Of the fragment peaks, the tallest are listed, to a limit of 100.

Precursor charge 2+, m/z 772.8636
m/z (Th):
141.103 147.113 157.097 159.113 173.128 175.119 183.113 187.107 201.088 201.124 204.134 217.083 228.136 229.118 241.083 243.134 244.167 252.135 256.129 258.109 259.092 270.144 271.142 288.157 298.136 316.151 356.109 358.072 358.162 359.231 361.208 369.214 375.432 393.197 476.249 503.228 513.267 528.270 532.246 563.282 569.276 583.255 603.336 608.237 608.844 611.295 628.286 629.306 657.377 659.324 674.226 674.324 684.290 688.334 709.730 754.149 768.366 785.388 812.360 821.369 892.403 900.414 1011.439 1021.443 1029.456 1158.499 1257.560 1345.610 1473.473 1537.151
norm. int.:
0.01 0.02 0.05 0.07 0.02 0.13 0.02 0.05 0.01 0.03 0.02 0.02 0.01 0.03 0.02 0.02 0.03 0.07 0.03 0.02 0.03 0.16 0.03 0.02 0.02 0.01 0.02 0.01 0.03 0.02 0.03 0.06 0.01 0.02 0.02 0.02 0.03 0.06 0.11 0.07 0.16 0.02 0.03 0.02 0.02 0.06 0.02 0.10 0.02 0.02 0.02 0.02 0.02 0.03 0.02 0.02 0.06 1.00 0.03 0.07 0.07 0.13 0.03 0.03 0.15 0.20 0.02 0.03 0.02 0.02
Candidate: LSSVEEDPGVNQDR 0.99
PTMs: none
Theoretical neutral mass: 1543.7114 Da
Explained intensity: 64%
From protein: 3-hydroxy-3-methylglutaryl-coenzyme A reductase (Hmgcr, P51639)
Protein's organism: Rattus norvegicus
Neutral mass: 1543.713 Da
Order not fixed by the main ion series: L1-S2, G9-V10, N11-D13
Identified fragments: 175.12 -> y1; 532.25 -> y4; 688.33 -> y6; 785.39 -> y7; 393.20 -> y7^2; 900.41 -> y8; 1029.46 -> y9; 1158.50 -> y10; 1257.56 -> y11; 201.12 -> b2; 288.16 -> b3; 768.37 -> y7-NH3; 1011.44 -> y9-H2O; 183.11 -> b2-H2O; 270.14 -> b3-H2O; 369.21 -> b4-H2O; 173.13 -> a2; 157.10 -> internal GV; 159.11 -> internal SV-CO; 187.11 -> internal SV; 229.12 -> internal VE; 241.08 -> internal EE-H2O; 259.09 -> internal EE; 298.14 -> internal SVE-H2O; 316.15 -> internal SVE; 358.16 -> internal VEE

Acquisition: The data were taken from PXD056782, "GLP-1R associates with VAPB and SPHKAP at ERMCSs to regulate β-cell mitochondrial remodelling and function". Origin (species): Rattus norvegicus. Sample conditions: material: beta cell line (insulinoma cells); extract: anti-FLAG co-immunoprecipitate, on-bead tryptic digest. Peptides were generated by digestion with trypsin. Spectra were acquired by HCD fragmentation; the instrument was Q Exactive.